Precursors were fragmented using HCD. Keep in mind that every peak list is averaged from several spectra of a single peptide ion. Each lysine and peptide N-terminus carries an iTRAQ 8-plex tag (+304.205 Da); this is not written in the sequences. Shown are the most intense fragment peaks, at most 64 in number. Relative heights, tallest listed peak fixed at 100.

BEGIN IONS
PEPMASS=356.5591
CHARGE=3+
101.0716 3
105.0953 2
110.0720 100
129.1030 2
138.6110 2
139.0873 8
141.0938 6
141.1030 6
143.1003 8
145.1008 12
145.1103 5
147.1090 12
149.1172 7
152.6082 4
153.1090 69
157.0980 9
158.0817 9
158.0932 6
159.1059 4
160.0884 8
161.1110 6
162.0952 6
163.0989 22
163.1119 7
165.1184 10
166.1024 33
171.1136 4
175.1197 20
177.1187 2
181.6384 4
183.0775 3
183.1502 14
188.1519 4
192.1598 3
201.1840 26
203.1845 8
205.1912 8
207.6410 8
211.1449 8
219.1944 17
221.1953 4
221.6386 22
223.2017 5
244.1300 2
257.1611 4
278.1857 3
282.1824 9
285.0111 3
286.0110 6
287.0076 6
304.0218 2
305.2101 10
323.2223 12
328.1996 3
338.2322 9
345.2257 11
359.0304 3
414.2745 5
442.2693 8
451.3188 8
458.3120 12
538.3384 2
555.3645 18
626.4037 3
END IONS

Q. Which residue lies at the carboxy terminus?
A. That is arginine (R).

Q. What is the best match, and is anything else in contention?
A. HAPLAVR (99%)

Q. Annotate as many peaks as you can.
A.
110.07  Imm-H
158.09  y1-NH3
175.12  y1
221.64  b1²⁺
257.16  b2²⁺
278.19  y5²⁺
282.18  int. APL
305.21  tag ion
328.20  y3-NH3
345.23  y3
414.27  a1
442.27  b1
458.31  y4
538.34  y5-NH3
555.36  y5
626.40  y6

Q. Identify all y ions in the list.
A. y1, y3, y4, y5 and y6.

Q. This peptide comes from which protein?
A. D-amino acid dehydrogenase (dadA, P0A6J5), residues 72 to 78.

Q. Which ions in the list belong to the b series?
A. b1 and b2.

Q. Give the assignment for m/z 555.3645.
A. The peak at m/z 555.3645 comes from y5, that is, the last 5 residues (PLAVR), charge 1+.